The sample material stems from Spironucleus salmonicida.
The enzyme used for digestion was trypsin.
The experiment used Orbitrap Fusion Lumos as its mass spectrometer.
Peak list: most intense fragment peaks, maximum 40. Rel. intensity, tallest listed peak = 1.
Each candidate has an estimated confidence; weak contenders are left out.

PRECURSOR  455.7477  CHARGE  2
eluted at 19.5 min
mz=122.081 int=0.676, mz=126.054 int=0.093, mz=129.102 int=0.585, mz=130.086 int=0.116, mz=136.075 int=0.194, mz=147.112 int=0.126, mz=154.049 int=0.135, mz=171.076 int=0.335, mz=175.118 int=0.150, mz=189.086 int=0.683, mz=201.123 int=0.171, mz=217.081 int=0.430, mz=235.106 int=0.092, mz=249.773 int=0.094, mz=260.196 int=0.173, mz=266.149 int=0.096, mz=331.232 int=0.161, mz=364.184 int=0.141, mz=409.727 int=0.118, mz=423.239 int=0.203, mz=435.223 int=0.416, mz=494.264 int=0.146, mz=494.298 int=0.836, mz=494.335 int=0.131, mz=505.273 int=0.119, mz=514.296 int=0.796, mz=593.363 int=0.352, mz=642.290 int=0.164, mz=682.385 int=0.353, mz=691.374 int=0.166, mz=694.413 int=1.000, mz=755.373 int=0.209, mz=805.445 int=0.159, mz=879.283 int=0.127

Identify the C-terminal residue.
It is lysine (K).

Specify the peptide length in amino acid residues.
Residue count: 8.

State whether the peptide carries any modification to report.
No modifications to list.

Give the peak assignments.
147.112 y1
260.196 y2
331.232 y3
494.298 y4
593.363 y5
694.413 y6
217.081 b2
129.102 y1-H2O
130.086 y1-NH3
805.445 y7-H2O
189.086 a2
201.123 internal-TV
235.106 internal-YA
364.184 internal-TVY
435.223 internal-TVYA
136.075 imm Y

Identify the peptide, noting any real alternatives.
1) SETVYAIK [0.99]

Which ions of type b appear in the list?
b2.

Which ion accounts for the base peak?
For m/z 694.413, the assignment is y6: the last 6 residues (TVYAIK), charge 1+.

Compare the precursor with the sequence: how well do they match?
The computed m/z is 455.7477; the error is therefore +0.1 ppm.

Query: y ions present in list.
y1, y2, y3, y4, y5 and y6.